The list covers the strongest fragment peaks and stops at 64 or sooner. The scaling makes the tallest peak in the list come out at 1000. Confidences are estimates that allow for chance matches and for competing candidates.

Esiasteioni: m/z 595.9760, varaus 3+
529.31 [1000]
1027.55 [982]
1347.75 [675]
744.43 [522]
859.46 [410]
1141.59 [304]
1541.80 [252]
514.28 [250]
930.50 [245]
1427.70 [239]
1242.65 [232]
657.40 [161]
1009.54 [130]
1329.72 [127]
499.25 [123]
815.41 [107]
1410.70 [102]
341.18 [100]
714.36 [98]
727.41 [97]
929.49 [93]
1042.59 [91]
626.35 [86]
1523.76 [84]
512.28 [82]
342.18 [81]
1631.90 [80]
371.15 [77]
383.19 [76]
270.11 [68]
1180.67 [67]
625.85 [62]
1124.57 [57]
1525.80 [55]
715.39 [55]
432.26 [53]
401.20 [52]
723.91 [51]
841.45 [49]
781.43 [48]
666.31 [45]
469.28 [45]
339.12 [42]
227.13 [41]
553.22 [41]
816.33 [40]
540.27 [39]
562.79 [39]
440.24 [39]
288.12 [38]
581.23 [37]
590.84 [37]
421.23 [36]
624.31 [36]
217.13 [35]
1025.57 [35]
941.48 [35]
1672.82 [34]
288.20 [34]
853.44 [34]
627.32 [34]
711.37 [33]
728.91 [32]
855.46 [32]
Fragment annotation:
mz,ion
217.13,a2
270.11,int GET-H2O
288.12,int GET
288.20,y2
421.23,y8-H2O^2
432.26,y4
499.25,int PADSK
512.28,y5-NH3
514.28,y10^2
529.31,y5
562.79,y11-NH3^2
627.32,b6-H2O
657.40,y6
727.41,y7-NH3
744.43,y7
841.45,y8-H2O
859.46,y8
930.50,y9
1009.54,y10-H2O
1027.55,y10
1124.57,y11-NH3
1141.59,y11
1242.65,y12
1410.70,y14-H2O
1523.76,y15-H2O
1541.80,y15
1672.82,y16
Matches:
1. LMLGETNPADSKPGSIR: near certain
Mods: none
Molecular formula: C75H128N22O26S
Calculated monoisotopic mass: 1784.9091 Da
Precursor error: -1.6 ppm
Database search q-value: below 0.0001
Neutral mass: 1784.906 Da
Residues whose order the peaks leave open: L3-E5, G14-S15, I16-R17

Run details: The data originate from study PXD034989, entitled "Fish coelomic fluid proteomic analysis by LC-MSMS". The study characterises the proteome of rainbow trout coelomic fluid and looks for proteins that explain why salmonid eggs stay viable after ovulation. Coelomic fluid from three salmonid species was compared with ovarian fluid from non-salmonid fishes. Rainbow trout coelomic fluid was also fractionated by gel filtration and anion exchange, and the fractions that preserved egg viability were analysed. Proteins were digested with trypsin. Measured on timsTOF Pro.